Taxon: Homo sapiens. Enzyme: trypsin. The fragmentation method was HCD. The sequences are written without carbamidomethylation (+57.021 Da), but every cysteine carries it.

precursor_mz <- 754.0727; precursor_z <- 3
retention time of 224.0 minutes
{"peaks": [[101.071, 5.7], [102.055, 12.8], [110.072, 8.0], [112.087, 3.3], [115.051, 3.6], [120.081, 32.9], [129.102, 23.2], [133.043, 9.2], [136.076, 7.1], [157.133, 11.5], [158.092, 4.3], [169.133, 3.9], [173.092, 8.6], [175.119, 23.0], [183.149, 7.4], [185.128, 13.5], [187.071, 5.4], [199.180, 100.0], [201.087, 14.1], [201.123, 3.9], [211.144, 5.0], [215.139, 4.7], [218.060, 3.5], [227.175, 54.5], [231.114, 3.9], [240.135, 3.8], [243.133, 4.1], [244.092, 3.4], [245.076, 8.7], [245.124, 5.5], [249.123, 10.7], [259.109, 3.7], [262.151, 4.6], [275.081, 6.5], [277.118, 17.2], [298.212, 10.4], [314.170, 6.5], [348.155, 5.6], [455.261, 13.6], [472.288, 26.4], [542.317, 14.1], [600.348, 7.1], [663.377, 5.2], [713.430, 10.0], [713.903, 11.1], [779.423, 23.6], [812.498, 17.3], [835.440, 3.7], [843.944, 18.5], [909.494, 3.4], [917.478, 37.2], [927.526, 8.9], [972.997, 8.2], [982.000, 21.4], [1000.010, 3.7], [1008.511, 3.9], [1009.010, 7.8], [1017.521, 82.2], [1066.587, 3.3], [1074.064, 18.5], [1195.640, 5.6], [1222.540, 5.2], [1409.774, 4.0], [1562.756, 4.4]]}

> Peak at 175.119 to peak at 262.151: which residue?
Gap 87.032: serine (S), residue mass 87.032.

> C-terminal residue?
R (arginine).

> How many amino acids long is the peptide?
19 residues in total.

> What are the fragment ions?
175.119 [y1], 262.151 [y2], 472.288 [y4], 600.348 [y5], 713.430 [y6], 812.498 [y7], 927.526 [y8], 542.317 [y9^2], 663.377 [y11^2], 713.903 [y12^2], 779.423 [y13^2], 843.944 [y14^2], 917.478 [y15^2], 982.000 [y16^2], 1017.521 [y17^2], 1074.064 [y18^2], 227.175 [b2], 298.212 [b3], 158.092 [y1-NH3], 245.124 [y2-NH3], 455.261 [y4-NH3], 1195.640 [y10-NH3], 1409.774 [y12-NH3], 835.440 [y14-NH3^2], 972.997 [y16-H2O^2], 1008.511 [y17-H2O^2], 1009.010 [y17-NH3^2], 199.180 [a2], 157.133 [internal LA-CO], 173.092 [internal AE-CO], 183.149 [internal PL-CO], 185.128 [internal LA], 201.087 [internal AE], 201.123 [internal LS], 211.144 [internal PL], 215.139 [internal TL], 243.133 [internal LE], 249.123 [internal EF-CO], 259.109 [internal EF-H2O], 277.118 [internal EF], 314.170 [internal LAE], 348.155 [internal AEF], 101.071 [immonium Q], 102.055 [immonium E], 112.087 [immonium R-NH3], 120.081 [immonium F]

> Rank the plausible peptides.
{"ILAEFEMTLERDVLQPLSR": "secure"}

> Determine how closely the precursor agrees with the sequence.
From the calculated m/z, 754.0717, an error of +1.3 ppm follows.